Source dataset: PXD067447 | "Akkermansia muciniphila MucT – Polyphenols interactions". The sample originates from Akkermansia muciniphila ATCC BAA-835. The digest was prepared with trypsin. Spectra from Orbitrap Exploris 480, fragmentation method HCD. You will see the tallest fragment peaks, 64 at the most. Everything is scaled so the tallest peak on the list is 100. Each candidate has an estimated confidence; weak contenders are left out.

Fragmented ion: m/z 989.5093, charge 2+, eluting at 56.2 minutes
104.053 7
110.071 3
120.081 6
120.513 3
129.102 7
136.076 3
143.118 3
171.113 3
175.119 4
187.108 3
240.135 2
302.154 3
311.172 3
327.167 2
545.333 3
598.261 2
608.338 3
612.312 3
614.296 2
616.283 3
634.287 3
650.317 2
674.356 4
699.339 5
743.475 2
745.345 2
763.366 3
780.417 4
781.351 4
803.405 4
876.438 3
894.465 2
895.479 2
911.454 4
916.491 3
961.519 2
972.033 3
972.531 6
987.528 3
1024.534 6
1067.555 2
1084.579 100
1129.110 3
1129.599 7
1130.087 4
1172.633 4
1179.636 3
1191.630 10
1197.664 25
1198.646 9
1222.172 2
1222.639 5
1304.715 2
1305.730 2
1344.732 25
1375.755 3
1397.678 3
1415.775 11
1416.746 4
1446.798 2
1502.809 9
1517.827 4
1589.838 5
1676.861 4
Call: GLMSSSAFLPALEEWLAR 99%
Elemental formula: C90H140N22O26S | Mass error: +0.5 ppm | Share of listed intensity explained: 61% | Cleavages seen: 13 of 17 | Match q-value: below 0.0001 | Protein match: TIGR03790 family protein (Amuc_0199, B2UM94) | Location: 485-502 | Order not fixed by the main ion series: G1-L2, E14-A17
Fragment annotation: 104.05 is immonium M, 120.08 is immonium F, 143.12 is a2, 171.11 is b2, 175.12 is y1, 302.15 is b3, 616.28 is b7-H2O, 634.29 is b7, 674.36 is y5, 781.35 is b8, 803.41 is y6, 876.44 is b9-H2O, 916.49 is y7, 987.53 is y8, 1067.56 is y9-NH3, 1084.58 is y9, 1197.66 is y10, 1344.73 is y11, 1415.78 is y12, 1502.81 is y13, 1589.84 is y14, 1676.86 is y15